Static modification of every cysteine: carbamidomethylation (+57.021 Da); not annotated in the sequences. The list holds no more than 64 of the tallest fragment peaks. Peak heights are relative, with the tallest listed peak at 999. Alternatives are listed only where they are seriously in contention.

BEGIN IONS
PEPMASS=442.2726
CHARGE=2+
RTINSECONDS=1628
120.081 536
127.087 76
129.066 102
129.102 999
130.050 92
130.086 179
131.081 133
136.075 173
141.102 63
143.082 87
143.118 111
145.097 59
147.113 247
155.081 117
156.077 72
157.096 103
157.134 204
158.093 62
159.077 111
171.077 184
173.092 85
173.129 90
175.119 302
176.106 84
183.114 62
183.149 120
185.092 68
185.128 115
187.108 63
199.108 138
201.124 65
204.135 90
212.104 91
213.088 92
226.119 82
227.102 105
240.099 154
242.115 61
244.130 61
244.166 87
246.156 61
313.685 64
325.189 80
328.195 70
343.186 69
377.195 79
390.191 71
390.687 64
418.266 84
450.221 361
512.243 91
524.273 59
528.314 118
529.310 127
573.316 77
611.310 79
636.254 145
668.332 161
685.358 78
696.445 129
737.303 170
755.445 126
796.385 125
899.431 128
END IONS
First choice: KGGLPNLGK
Confidence: 90%
Lower-ranked matches: none
PTMs: none; Molecular formula: C39H70N12O11; Theoretical neutral mass: 882.5287 Da; Error: +2.2 ppm; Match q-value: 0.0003; Neutral mass: 882.531 Da; Order taken from the database: G2-L4, P5-L7
Marked peaks: y1 147.113 | y2 204.135 | y5 528.314 | y8 755.445 | y1-H2O 129.102 | y1-NH3 130.086 | y2-NH3 187.108 | b3-NH3 226.119

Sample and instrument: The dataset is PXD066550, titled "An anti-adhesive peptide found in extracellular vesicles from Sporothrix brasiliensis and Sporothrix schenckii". Sample source (organism): Sporothrix sp. Proteins were subjected to digestion with trypsin. Mass spectrometer: Orbitrap Exploris 480. Fragmentation method: HCD.